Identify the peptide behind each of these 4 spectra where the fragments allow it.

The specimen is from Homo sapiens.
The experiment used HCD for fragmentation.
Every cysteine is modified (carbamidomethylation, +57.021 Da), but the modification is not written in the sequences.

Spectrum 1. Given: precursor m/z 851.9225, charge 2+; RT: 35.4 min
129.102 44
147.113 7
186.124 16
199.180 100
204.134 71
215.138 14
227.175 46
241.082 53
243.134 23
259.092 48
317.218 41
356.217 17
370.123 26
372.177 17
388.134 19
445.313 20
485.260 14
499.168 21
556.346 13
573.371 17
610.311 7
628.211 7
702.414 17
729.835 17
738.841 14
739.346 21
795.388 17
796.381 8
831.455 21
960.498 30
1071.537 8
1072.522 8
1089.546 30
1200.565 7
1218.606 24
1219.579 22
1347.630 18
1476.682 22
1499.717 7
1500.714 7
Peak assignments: 147.113: y1 +K, 204.134: y2 +G, 317.218: y3 +I, 445.313: y4 +K, 573.371: y5 +Q, 702.414: y6 +E, 831.455: y7 +E, 960.498: y8 +E, 1089.546: y9 +E, 1347.630: y11 +EE, 1476.682: y12 +E, 738.841: y12++, 795.388: y13++ +L, 227.175: b2 +IL, 356.217: b3 +E, 485.260: b4 +E, 1499.717: b12, 129.102: y1-H2O, 186.124: y2-H2O, 556.346: y5-NH3, 1071.537: y9-H2O, 1072.522: y9-NH3, 1200.565: y10-H2O, 729.835: y12-H2O++, 199.180: a2, 215.138: internal-LE-CO, 241.082: internal-EE-H2O, 243.134: internal-LE, 259.092: internal-EE, 370.123: internal-EEE-H2O, 372.177: internal-LEE, 388.134: internal-EEE, 739.346: y12++ M+1, 1500.714: b12 M+1
Candidate peptides:
1) ILEEEEEEEQKIGK 0.99
Calculated mass: 1701.8309 Da
Residues the ladder does not order: none

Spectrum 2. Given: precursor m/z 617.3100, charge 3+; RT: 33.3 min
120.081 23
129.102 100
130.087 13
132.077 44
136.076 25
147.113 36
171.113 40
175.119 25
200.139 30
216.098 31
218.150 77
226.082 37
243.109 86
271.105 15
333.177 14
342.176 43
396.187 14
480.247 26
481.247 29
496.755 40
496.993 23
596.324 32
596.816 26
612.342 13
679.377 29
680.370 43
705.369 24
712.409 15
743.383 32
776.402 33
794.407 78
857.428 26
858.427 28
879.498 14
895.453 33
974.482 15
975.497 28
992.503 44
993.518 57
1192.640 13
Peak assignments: 147.113: y1 +K, 218.150: y2 +A, 333.177: y3 +D, 480.247: y4 +F, 680.370: y6 +TV, 794.407: y7 +N, 895.453: y8 +T, 992.503: y9 +P, 496.755: y9++, 200.139: b2 +AK, 612.342: b6, 743.383: b7 +M, 129.102: y1-H2O, 130.087: y1-NH3, 776.402: y7-H2O, 974.482: y9-H2O, 171.113: internal-VA, 216.098: internal-TN, 243.109: internal-NQ, 342.176: internal-NQV, 120.081: imm F
Candidate peptides:
1) AKNQVAMN[+0.9840]PTNTVFDAK 0.85
2) AKNQVAMNPTNTVFDAK picked at isotope +1 0.10
The 1 Da shift has two readings: isotope or deamidation.
Calculated mass: 1848.9040 Da
Residues the ladder does not order: A1-K2, N3-A6, T12-V13

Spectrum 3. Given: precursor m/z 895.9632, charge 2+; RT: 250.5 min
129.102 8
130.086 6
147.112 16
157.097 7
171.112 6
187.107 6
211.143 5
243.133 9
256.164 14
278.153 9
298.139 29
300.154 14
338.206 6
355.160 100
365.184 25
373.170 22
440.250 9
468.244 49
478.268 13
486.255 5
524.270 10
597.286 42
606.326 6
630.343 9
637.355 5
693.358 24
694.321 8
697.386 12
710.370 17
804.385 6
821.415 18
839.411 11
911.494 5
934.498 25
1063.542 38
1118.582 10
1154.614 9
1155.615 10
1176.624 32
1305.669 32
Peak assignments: 147.112: y1 +K, 278.153: y2 +M, 365.184: y3 +S, 478.268: y4 +L, 606.326: y5 +Q, 693.358: y6 +S, 821.415: y7 +Q, 934.498: y8 +L, 1063.542: y9 +E, 1176.624: y10 +I, 1305.669: y11 +E, 129.102: y1-H2O, 130.086: y1-NH3, 804.385: y7-NH3
Candidate peptides:
1) [+42.0106]-MQALEIELQSQLSMK 0.90
Calculated mass: 1789.8954 Da
Residues the ladder does not order: M1-L4

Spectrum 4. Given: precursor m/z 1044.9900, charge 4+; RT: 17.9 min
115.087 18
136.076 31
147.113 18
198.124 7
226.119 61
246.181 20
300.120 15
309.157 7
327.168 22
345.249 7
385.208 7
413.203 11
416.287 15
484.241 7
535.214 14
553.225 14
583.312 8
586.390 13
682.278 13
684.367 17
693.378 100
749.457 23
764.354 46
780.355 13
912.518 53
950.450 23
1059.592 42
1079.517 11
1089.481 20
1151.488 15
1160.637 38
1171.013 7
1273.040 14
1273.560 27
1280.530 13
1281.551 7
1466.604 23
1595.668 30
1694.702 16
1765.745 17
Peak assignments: 147.113: y1 +K, 764.354: y6, 1151.488: y10, 1280.530: y11 +E, 1466.604: y12 +W, 1595.668: y13 +E, 1694.702: y14 +V, 1765.745: y15 +A, 1089.481: y19++, 1171.013: y20++ +Y, 1273.040: y22++ +GF, 413.203: internal-PSDI, 136.076: imm Y
Candidate peptides:
1) EMTKNQVSLTCLVKGFYPSDIAVEWESN[+0.9840]GQPENNYK 0.75
2) EMTKNQVSLTCLVKGFYPSDIAVEWESNGQ[+0.9840]PENNYK 0.10
Positional isomers that this scan does not fully resolve.